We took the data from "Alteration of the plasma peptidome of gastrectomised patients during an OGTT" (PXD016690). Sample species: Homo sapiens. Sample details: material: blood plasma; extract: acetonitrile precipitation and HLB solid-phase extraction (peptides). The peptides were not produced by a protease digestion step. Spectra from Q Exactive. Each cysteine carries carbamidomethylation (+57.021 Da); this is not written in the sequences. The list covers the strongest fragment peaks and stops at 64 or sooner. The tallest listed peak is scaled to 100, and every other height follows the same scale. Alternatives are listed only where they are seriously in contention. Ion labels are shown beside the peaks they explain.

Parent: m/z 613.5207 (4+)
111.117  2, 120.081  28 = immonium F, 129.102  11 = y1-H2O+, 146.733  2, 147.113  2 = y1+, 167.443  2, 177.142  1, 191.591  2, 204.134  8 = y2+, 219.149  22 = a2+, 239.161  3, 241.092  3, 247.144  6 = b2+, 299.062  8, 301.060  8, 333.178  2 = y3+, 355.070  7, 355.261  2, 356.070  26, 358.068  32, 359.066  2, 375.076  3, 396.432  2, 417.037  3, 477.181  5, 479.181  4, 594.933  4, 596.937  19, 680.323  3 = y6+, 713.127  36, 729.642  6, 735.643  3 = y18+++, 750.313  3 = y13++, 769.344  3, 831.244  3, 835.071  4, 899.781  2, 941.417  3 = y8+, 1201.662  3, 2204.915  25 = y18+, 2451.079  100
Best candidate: FVEKCCKADDKETCFAEEGK
Chance of being right: 90%
Close rivals: none
Modifications: only the fixed ones | Elemental formula: C102H159N27O37S3 | Monoisotopic mass: 2450.0552 Da | Precursor mass error: -0.6 ppm | Matched intensity: 28% | Backbone bonds with an ion: 7 of 19 | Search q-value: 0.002 | From protein: Albumin (ALB, P02768) | Location: 578-597 | Taxon: Homo sapiens | Neutral mass: 2450.054 Da